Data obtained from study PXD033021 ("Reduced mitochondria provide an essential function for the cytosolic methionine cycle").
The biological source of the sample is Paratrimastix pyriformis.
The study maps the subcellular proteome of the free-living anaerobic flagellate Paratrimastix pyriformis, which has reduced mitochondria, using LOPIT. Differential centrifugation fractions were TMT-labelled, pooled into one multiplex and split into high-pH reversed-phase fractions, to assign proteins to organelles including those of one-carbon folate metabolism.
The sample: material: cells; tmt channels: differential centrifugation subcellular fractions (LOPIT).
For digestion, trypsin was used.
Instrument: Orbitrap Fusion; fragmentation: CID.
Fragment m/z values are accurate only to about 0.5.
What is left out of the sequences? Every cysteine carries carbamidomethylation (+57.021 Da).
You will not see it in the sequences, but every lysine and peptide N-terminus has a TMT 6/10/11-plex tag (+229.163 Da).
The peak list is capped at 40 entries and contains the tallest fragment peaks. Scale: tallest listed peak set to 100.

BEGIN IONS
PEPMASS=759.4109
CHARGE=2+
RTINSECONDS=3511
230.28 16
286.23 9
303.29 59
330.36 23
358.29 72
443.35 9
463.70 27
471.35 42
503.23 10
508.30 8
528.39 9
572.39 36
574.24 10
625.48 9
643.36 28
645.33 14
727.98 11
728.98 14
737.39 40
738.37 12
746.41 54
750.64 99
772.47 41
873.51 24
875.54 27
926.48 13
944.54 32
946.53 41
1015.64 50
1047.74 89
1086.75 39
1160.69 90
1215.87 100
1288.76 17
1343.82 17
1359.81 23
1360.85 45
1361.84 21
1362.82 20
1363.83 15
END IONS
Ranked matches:
- QLTAETAAAEQR 0.99
Mods: only the fixed ones
Elemental formula: C60[13C]4H109N18[15N]O23
Calculated monoisotopic mass: 1516.8048 Da
Precursor mass error: +1.6 ppm
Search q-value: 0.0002
Protein's organism: Paratrimastix pyriformis
Neutral mass: 1516.807 Da
Interpreted peaks: y2-NH3 = 286.23, y2 = 303.29, a1 = 330.36, b1 = 358.29, a2 = 443.35, b2 = 471.35, y4 = 503.23, b3 = 572.39, y5 = 574.24, b4-H2O = 625.48, b4 = 643.36, y6 = 645.33, y7 = 746.41, precursor-H2O^2 = 750.64, b5 = 772.47, b6 = 873.51, y8 = 875.54, b7-H2O = 926.48, b7 = 944.54, y9 = 946.53, b8 = 1015.64, y10 = 1047.74, b9 = 1086.75, y11 = 1160.69, b11 = 1343.82